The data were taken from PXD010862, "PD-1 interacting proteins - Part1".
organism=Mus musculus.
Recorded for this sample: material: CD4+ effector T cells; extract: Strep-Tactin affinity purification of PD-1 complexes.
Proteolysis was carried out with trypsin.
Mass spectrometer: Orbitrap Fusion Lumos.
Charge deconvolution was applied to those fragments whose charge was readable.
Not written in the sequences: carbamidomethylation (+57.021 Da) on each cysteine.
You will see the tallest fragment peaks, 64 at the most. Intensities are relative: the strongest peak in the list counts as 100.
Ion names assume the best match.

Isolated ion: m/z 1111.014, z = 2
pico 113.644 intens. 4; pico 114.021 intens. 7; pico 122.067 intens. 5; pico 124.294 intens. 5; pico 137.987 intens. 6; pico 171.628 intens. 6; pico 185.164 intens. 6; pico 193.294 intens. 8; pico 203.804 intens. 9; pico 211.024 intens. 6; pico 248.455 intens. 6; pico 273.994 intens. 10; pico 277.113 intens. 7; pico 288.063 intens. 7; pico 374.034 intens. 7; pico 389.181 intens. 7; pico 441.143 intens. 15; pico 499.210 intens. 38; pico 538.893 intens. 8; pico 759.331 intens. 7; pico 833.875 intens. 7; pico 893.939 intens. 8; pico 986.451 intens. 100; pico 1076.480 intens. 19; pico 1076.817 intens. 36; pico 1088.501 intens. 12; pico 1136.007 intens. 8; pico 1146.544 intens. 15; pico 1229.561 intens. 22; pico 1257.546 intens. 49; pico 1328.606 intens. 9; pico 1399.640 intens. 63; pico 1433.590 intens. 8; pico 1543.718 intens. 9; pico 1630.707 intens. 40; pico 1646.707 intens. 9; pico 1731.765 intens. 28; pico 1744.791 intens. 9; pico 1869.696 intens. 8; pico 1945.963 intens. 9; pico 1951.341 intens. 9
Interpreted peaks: no assignments
Proposed peptide: not identified
Measured neutral mass: 2220.013 Da